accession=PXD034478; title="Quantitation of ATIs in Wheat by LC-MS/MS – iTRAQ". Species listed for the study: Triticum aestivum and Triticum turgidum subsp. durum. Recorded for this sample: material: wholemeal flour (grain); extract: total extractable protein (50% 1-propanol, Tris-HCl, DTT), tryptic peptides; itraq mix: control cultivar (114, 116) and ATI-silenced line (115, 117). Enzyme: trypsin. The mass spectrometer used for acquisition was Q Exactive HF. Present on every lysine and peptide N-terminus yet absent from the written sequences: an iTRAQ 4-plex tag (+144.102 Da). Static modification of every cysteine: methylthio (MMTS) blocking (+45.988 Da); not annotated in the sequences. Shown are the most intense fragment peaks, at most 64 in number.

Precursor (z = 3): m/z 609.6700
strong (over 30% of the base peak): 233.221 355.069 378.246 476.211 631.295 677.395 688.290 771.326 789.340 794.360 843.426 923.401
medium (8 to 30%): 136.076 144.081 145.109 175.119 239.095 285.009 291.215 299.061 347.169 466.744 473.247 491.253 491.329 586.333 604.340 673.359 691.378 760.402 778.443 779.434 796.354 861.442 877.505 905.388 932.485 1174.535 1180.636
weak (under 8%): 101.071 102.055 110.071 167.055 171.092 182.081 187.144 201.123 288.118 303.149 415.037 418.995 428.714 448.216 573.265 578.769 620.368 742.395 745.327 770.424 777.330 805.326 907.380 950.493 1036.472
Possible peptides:
1) ATSSISSTAVTGEISK (99%)
Mods: only the fixed ones; Formula: C71[13C]6H135N19[15N]2O29; Precursor mass error: +0.3 ppm; Explained intensity: 30%; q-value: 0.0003; Measured neutral mass: 1825.988 Da; Order not shown by the fragments: A1-S4, S7-A9
Fragment ions: 291.215 (y1 +K); 378.246 (y2 +S); 491.329 (y3 +I); 620.368 (y4 +E); 677.395 (y5 +G); 778.443 (y6 +T); 877.505 (y7 +V); 491.253 (b4); 604.340 (b5 +I); 691.378 (b6 +S); 950.493 (b9 +STA); 473.247 (b4-H2O); 586.333 (b5-H2O); 673.359 (b6-H2O); 760.402 (b7-H2O); 861.442 (b8-H2O); 932.485 (b9-H2O); 288.118 (internal TGE); 102.055 (immonium E); 145.109 (tag ion)